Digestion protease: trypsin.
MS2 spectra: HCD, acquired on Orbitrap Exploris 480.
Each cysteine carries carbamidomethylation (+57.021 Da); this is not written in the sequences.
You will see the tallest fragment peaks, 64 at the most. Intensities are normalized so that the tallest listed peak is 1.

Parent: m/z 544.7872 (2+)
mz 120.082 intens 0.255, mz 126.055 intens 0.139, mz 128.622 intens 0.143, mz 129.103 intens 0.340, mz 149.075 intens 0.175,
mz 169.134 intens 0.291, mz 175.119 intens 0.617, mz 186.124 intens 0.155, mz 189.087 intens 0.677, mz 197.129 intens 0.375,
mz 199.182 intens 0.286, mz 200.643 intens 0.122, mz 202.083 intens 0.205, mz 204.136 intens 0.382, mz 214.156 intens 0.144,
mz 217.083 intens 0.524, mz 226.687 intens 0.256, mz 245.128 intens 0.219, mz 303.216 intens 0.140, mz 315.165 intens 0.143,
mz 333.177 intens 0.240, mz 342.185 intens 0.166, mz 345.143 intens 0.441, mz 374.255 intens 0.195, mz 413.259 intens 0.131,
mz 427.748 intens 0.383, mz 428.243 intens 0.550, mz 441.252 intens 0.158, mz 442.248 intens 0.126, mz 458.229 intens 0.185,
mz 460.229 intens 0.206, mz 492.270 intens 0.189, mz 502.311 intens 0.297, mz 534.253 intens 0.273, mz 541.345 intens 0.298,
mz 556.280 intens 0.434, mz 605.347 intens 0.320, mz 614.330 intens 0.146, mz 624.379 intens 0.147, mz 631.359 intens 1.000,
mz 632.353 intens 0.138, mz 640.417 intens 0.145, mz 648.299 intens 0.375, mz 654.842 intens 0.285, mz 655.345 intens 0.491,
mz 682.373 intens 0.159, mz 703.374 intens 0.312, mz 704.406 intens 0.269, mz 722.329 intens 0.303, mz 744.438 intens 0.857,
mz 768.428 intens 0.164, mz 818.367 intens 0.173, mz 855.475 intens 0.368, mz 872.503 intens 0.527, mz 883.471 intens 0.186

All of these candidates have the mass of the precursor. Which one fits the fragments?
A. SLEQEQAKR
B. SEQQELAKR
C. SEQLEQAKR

C = SEQLEQAKR. The matched b and y ions number 6 for A, 7 for B and 10 for C.

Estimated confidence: confident, 99%
Interpreted peaks: 175.12 y_1+; 303.22 y_2+; 374.26 y_3+; 502.31 y_4+; 631.36 y_5+; 744.44 y_6+; 872.50 y_7+; 217.08 b_2+; 345.14 b_3+; 458.23 b_4+; 614.33 y_5-NH3+; 855.48 y_7-NH3+; 427.75 y_7-H2O++; 428.24 y_7-NH3++; 492.27 y_8-H2O++; 189.09 a_2+